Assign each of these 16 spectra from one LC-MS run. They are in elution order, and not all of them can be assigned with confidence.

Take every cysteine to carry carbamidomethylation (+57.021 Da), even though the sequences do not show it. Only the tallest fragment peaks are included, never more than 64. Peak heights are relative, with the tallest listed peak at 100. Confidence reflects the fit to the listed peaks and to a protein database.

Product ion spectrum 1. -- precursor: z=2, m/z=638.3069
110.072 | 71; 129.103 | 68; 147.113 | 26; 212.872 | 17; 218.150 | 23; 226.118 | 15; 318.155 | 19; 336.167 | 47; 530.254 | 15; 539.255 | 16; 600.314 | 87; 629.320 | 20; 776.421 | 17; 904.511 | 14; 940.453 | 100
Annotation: [(110.072, "immonium H"), (226.118, "internal PQ"), (318.155, "b3-H2O"), (336.167, "b3"), (530.254, "y10-H2O++"), (539.255, "y10++"), (600.314, "y6"), (940.453, "y9")]
Interpretation: TPHPQDPAEGAR (high)
Precursor neutral mass: 1274.599 Da

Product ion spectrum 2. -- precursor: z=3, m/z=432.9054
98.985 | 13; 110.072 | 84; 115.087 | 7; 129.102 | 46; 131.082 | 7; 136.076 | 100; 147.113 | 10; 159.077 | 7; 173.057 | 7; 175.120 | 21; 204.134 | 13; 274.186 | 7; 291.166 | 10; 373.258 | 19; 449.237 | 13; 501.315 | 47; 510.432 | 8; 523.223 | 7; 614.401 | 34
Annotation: [(110.072, "immonium H"), (173.057, "internal GD"), (175.120, "y1"), (274.186, "y2"), (373.258, "y3"), (501.315, "y4"), (614.401, "y5")]
Interpretation: KGDTSGHIQVVR (high)
Precursor neutral mass: 1295.694 Da

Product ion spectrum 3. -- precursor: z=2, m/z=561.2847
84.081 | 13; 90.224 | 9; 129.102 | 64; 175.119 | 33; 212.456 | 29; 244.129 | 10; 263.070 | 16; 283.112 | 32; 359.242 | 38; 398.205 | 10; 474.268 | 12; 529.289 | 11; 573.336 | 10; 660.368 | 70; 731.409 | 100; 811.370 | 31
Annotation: [(84.081, "immonium K-NH3"), (175.119, "y1"), (244.129, "internal DK"), (263.070, "b2"), (359.242, "y3"), (398.205, "b4-CH4SO"), (474.268, "y4"), (529.289, "prec-CH4SO++"), (573.336, "y5"), (660.368, "y6"), (731.409, "y7")]
Interpretation: M(ox)DKASVDLAR (very high)
Precursor neutral mass: 1120.555 Da

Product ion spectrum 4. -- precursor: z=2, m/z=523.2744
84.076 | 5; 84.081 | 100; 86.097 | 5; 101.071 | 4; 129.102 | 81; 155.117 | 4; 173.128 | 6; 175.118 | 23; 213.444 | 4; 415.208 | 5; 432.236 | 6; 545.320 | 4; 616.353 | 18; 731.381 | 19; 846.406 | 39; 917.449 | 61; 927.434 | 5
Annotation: [(84.081, "immonium K-NH3"), (86.097, "immonium L/I"), (175.118, "y1"), (415.208, "y3-NH3"), (432.236, "y3"), (545.320, "y4"), (616.353, "y5"), (731.381, "y6"), (846.406, "y7"), (917.449, "y8")]
Interpretation: KADDALWAR (very high)
Precursor neutral mass: 1044.534 Da

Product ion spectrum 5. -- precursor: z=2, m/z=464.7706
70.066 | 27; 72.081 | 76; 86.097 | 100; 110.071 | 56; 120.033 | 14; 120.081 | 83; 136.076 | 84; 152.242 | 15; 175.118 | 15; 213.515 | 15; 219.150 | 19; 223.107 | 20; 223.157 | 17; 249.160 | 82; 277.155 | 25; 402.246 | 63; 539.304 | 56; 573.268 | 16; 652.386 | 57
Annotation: [(86.097, "immonium L/I"), (110.071, "immonium H"), (136.076, "immonium Y"), (175.118, "y1"), (249.160, "a2"), (277.155, "b2"), (402.246, "y4"), (539.304, "y5"), (652.386, "y6")]
Interpretation: YILHGLGR (very high)
Precursor neutral mass: 927.527 Da

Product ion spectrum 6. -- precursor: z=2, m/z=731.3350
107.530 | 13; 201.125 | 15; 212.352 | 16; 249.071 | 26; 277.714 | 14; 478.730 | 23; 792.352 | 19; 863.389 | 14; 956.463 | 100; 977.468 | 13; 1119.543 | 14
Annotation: [(249.071, "y2"), (478.730, "b8++"), (863.389, "y8-H2O"), (956.463, "b8")]
Interpretation: HRASELFDVSADD (low)
Precursor neutral mass: 1460.655 Da

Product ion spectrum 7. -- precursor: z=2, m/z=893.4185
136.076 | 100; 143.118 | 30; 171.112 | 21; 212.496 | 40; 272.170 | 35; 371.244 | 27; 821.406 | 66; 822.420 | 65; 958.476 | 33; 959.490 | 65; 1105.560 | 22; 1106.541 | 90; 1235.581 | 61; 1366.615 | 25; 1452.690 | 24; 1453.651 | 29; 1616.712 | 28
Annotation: [(136.076, "immonium Y"), (143.118, "a2"), (171.112, "b2"), (272.170, "y2"), (371.244, "y3"), (821.406, "y7"), (958.476, "y8"), (1105.560, "y9")]
Interpretation: AVYSMEFHSYAEVPR (high)
Precursor neutral mass: 1784.822 Da

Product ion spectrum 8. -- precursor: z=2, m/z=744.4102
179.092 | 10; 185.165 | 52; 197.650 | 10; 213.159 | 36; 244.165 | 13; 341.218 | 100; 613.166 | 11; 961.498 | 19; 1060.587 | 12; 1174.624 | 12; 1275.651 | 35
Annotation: [(185.165, "a2"), (213.159, "b2"), (244.165, "y2"), (341.218, "y3"), (961.498, "y9"), (1275.651, "y13")]
Interpretation: VLTGGVDASALYPPK (high)
Precursor neutral mass: 1486.806 Da

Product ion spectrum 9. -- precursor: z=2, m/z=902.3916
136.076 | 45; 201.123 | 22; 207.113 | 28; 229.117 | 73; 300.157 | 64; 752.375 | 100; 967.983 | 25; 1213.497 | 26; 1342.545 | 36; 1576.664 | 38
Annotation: [(136.076, "immonium Y"), (201.123, "a2"), (229.117, "b2"), (300.157, "b3"), (752.375, "y6")]
Interpretation: VEAYEDETDPFDAFR (low)
Precursor neutral mass: 1802.769 Da

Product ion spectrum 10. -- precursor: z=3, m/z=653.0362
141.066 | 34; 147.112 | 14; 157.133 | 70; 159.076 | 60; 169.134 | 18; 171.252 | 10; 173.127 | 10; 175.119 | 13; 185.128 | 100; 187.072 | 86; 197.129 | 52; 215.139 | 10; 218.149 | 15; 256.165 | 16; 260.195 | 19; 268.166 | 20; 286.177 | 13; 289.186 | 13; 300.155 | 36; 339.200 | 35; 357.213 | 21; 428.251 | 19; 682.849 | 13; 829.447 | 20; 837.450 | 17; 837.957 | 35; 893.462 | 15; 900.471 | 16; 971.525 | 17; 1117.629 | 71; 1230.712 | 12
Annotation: [(147.112, "y1"), (159.076, "a2"), (187.072, "b2"), (218.149, "y2"), (256.165, "internal IAA"), (268.166, "y5++"), (286.177, "internal ALT"), (289.186, "y3"), (300.155, "b3"), (357.213, "internal AALT"), (1117.629, "y10"), (1230.712, "y11")]
Interpretation: GEIAALTALPKDELFVAAK (high)
Precursor neutral mass: 1956.087 Da

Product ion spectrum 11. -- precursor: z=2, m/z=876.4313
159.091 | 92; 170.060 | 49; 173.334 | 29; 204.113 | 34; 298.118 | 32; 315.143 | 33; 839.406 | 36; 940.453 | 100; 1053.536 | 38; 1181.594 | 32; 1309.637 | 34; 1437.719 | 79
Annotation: [(159.091, "immonium W"), (298.118, "b2-NH3"), (315.143, "b2"), (839.406, "y7"), (940.453, "y8"), (1053.536, "y9"), (1181.594, "y10"), (1437.719, "y12")]
Interpretation: WQQQQLTSFMAEVR (high)
Precursor neutral mass: 1750.848 Da

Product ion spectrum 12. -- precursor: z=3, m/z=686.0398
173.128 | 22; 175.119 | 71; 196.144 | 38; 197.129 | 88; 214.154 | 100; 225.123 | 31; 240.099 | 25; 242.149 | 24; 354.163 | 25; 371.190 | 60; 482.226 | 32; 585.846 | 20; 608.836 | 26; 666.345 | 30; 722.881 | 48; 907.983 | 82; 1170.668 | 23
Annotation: [(175.119, "y1"), (214.154, "a2"), (225.123, "b2-NH3"), (242.149, "b2"), (354.163, "b3-NH3"), (371.190, "b3"), (482.226, "b4-NH3"), (608.836, "y11++"), (666.345, "y12++"), (722.881, "y13++"), (907.983, "y16++")]
Interpretation: QLEQLLDSLSEREAGVIR (high)
Precursor neutral mass: 2055.098 Da

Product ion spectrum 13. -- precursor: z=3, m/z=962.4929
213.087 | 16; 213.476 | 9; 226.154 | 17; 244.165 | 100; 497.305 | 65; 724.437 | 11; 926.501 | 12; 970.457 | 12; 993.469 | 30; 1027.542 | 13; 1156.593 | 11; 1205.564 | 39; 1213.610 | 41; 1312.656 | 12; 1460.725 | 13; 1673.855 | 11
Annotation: [(213.087, "internal PD"), (226.154, "y2-H2O"), (244.165, "y2"), (497.305, "y5"), (724.437, "y7"), (926.501, "y9"), (993.469, "b8"), (1027.542, "y10"), (1156.593, "y11"), (1205.564, "b10"), (1213.610, "y12"), (1312.656, "y13"), (1460.725, "b13")]
Interpretation: YGVRPEQYPDIAALVGETSDNLPGVPK (high)
Precursor neutral mass: 2884.457 Da

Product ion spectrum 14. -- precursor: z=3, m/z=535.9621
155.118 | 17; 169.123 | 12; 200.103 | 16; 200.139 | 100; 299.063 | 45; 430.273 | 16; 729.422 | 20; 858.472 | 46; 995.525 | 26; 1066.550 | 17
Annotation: [(200.103, "internal AQ"), (200.139, "a2"), (430.273, "y4"), (729.422, "y7"), (858.472, "y8"), (995.525, "y9"), (1066.550, "y10")]
Interpretation: NIAQIAHEIADLAAR (high)
Precursor neutral mass: 1604.864 Da

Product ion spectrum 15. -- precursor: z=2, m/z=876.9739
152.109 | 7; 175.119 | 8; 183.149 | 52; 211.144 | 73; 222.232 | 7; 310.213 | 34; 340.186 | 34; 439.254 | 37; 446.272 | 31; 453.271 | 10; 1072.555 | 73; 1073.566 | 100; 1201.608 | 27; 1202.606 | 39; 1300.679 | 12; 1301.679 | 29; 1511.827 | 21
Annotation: [(175.119, "y1"), (310.213, "internal PLV"), (340.186, "b3"), (439.254, "internal PLVE"), (446.272, "y4"), (453.271, "b4"), (1072.555, "y10"), (1201.608, "y11"), (1202.606, "y11 isotope"), (1300.679, "y12")]
Interpretation: (ac)-SIPLVEPTALEDGTLR (high)
Precursor neutral mass: 1751.933 Da

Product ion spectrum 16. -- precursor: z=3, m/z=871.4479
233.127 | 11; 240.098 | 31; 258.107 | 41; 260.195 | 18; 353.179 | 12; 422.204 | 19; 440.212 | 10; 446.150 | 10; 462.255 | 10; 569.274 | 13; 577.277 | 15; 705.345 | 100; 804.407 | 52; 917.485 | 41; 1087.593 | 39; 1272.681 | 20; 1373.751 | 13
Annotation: [(240.098, "b2-H2O"), (258.107, "b2"), (260.195, "y2"), (353.179, "y7++"), (440.212, "b4-H2O"), (462.255, "y4"), (577.277, "y5"), (705.345, "y7"), (804.407, "y8"), (917.485, "y9"), (1087.593, "y11"), (1272.681, "y13"), (1373.751, "y14")]
Interpretation: EQISFAGPYFVTGQGLLVGADSDIK (high)
Precursor neutral mass: 2611.322 Da

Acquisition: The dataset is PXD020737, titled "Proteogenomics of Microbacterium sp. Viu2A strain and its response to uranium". The sample comes from Microbacterium sp. Recorded for this sample: strain: Viu2A. Protein digestion was performed with trypsin. The mass spectrometer was Q Exactive HF.